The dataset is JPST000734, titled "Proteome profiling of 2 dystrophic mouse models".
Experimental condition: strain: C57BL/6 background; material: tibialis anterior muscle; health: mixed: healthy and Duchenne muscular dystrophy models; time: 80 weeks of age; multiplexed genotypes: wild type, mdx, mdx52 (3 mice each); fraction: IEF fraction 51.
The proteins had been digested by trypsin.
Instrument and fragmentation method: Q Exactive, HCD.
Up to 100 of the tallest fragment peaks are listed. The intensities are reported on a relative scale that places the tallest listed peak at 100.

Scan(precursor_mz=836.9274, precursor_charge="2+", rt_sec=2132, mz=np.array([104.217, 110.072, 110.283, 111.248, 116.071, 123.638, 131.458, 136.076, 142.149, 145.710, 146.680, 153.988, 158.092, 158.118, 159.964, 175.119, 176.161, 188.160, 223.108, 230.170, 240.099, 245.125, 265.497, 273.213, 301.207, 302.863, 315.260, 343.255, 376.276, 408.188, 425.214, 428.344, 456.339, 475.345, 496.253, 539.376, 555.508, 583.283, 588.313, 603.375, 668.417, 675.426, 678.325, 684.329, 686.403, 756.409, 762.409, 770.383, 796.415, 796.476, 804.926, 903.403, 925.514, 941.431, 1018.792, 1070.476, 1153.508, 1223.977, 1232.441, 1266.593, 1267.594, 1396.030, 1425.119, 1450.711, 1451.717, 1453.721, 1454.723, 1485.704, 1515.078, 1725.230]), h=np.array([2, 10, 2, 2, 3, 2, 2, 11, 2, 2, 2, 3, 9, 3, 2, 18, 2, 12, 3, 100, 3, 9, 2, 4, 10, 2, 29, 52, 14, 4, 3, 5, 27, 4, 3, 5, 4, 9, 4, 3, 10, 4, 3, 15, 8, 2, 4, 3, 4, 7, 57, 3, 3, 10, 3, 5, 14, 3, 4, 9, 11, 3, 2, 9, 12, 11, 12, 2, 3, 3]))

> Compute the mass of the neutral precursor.
1671.840 Da, from (m/z − 1.00728) × 2.

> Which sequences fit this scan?
(+229.16)-LLM(+15.99)EQETSAYSR
Confidence: confident

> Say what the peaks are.
* 230.17 = whole tag
* 804.93 = p-64^2
* 343.26 = b1
* 315.26 = a1
* 456.34 = b2
* 175.12 = y1
* 684.33 = y6
* 1153.51 = y10-64
* 136.08 = Y immonium
* 1267.59 = y11-64 isotope
* 668.42 = b4-64
* 941.43 = y8
* 583.28 = y5
* 1266.59 = y11-64
* 245.13 = y2-17
* 158.09 = y1-17
* 796.48 = b5-64
* 1070.48 = y9
* 428.34 = a2
* 539.38 = b3-64
* 408.19 = y3-17
* 925.51 = b6-64
* 496.25 = y4
* 425.21 = y3
* 603.38 = b3